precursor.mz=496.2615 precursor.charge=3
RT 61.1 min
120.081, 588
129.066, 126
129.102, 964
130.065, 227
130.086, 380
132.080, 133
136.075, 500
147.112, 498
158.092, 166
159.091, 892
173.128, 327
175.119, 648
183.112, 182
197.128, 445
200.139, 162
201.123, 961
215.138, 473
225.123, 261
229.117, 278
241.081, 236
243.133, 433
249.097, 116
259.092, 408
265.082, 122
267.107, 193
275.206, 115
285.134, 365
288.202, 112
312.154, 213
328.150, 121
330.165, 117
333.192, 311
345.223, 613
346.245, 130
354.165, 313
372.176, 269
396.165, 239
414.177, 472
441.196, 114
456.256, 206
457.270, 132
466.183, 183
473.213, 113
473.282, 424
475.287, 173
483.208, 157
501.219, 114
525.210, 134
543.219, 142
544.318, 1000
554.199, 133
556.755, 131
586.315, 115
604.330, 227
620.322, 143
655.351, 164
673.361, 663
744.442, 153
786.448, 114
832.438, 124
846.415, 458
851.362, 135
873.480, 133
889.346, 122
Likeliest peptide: ELEELSLEAQGIR (99%)
Mods: none
Elemental formula: C63H107N17O24
Monoisotopic mass: 1485.7675 Da
Precursor mass error: -3.2 ppm
Intensity explained: 35%
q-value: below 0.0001
Neutral mass: 1485.763 Da
Residues the ladder does not order: E1-L2
Assignments:
120.081, 588 unknown
129.066, 126 unknown
129.102, 964 unknown
130.065, 227 unknown
130.086, 380 unknown
132.080, 133 unknown
136.075, 500 unknown
147.112, 498 unknown
158.092, 166 y1-NH3
159.091, 892 unknown
173.128, 327 unknown
175.119, 648 y1
183.112, 182 unknown
197.128, 445 unknown
200.139, 162 unknown
201.123, 961 unknown
215.138, 473 a2
225.123, 261 b2-H2O
229.117, 278 unknown
241.081, 236 unknown
243.133, 433 b2
249.097, 116 unknown
259.092, 408 unknown
265.082, 122 unknown
267.107, 193 unknown
275.206, 115 unknown
285.134, 365 unknown
288.202, 112 y2
312.154, 213 internal ELS-H2O
328.150, 121 unknown
330.165, 117 internal ELS
333.192, 311 unknown
345.223, 613 y3
346.245, 130 unknown
354.165, 313 b3-H2O
372.176, 269 b3
396.165, 239 unknown
414.177, 472 unknown
441.196, 114 unknown
456.256, 206 y4-NH3
457.270, 132 unknown
466.183, 183 unknown
473.213, 113 unknown
473.282, 424 y4
475.287, 173 unknown
483.208, 157 b4-H2O
501.219, 114 b4
525.210, 134 unknown
543.219, 142 unknown
544.318, 1000 y5
554.199, 133 unknown
556.755, 131 unknown
586.315, 115 unknown
604.330, 227 unknown
620.322, 143 unknown
655.351, 164 y6-H2O
673.361, 663 y6
744.442, 153 unknown
786.448, 114 y7
832.438, 124 unknown
846.415, 458 unknown
851.362, 135 unknown
873.480, 133 y8
889.346, 122 unknown

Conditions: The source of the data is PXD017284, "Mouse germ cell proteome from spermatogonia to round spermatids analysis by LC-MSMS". The sample material stems from Mus musculus. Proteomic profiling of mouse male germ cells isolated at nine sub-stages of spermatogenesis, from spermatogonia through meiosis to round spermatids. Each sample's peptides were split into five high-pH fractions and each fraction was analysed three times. Sample details: material: male germ cells; time: round spermatids; fraction: fraction 1. The peptides come from proteins digested with trypsin. Precursors were fragmented using HCD; instrument: Q Exactive HF.